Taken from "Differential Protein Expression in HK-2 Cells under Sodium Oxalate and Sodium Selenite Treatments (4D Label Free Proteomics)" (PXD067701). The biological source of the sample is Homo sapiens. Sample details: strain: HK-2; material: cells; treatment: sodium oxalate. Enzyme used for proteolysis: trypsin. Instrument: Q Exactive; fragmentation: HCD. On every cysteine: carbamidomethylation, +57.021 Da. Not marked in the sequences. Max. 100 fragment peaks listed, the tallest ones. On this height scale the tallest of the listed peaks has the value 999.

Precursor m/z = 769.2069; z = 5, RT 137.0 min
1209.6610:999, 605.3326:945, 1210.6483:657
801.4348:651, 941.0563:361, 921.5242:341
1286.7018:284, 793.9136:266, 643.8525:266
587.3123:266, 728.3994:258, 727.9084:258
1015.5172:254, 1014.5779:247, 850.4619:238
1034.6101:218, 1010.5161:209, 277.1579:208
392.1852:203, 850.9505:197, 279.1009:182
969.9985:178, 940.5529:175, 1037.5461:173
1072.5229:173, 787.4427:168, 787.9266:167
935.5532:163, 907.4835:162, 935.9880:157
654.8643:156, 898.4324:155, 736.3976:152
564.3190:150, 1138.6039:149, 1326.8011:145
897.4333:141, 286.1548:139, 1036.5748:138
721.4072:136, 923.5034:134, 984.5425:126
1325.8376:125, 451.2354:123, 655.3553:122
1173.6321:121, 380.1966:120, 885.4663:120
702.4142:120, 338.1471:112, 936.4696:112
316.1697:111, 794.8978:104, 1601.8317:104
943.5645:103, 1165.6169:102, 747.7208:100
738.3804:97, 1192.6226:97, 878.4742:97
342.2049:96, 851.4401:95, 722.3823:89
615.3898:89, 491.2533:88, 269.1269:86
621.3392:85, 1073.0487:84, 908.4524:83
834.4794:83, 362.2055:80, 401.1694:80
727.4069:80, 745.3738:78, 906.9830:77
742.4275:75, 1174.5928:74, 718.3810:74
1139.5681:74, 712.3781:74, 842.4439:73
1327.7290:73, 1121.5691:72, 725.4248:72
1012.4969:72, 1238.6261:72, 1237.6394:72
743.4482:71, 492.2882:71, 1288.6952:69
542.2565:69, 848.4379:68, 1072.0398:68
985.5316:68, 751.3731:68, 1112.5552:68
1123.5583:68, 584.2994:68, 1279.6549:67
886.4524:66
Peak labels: {"y3": 362.2055, "y6": 725.4248, "y7": 885.4663, "y8": 984.5425, "y10": 1209.6610, "y10^2+": 605.3326, "y11^2+": 654.8643, "y12^2+": 736.3976, "y13^2+": 793.9136, "y14^2+": 850.4619, "y20^3+": 747.7208, "b3": 380.1966, "b4": 451.2354, "b5": 564.3190, "b6": 621.3392, "b12": 1173.6321, "b12^2+": 587.3123, "b13": 1286.7018, "b13^2+": 643.8525, "b15^2+": 727.9084, "b16": 1601.8317, "b16^2+": 801.4348, "b18^2+": 878.4742, "b19^2+": 906.9830, "b21^2+": 1015.5172, "b22^2+": 1072.0398, "y10-NH3": 1192.6226, "y20-NH3^2+": 1112.5552, "internal PGGG": 269.1269, "internal PAF": 316.1697, "internal EHA": 338.1471, "internal LID": 342.2049, "internal IDY": 392.1852, "internal IDYV": 491.2533, "b19^2+ 13C": 907.4835}
Suggested sequence: IEHALGGSSALHIPAFPGGGCLIDYVPQVCHLLTNK 0.99
Molecular formula: C172H269N47O49S2
Precursor error: +14.0 ppm
Source protein: BRISC and BRCA1-A complex member 2 (BABAM2, Q9NXR7)
Observed mass: 3840.998 Da
Order taken from the database: I1-H3, G7-H12, P14-A15, P17-G18, G20-C21, P27-Q28, H31-L33, T34-K36